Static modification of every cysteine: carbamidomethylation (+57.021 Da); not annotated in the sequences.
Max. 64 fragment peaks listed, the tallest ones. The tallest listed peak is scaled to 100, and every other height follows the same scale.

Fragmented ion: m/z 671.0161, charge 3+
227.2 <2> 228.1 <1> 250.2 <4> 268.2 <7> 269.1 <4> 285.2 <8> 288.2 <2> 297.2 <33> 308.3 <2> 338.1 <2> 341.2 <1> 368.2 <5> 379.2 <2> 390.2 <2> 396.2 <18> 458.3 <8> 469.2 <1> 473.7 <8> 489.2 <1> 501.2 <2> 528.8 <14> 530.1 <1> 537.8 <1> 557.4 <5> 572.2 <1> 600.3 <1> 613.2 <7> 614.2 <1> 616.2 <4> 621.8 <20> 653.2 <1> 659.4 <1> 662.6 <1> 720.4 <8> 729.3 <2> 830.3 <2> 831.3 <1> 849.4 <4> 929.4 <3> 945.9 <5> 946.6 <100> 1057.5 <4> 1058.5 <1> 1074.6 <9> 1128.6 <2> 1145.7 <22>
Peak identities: [(616.2, "y6"), (830.3, "y8 +TI"), (929.4, "y9 +V"), (831.3, "y8+i")]
ID: VLQQPNCLEVTISPNGNK
Certainty: 90%
Other contenders: none
Molecular formula: C85H143N25O29S | Intensity explained: 3% | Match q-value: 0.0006 | Observed mass: 2010.026 Da | Stretches of unproven order: V1-E9, T11-I12, S13-K18

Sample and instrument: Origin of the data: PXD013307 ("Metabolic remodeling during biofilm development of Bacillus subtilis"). Sample organism: Bacillus subtilis subsp. subtilis NCIB 3610 = ATCC 6051 = DSM 10. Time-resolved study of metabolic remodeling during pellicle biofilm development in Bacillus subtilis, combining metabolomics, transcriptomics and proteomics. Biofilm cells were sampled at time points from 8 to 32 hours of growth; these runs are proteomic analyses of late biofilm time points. The digestion used trypsin. Peptide fragmentation: HCD. Fragment m/z values are accurate only to about 0.5.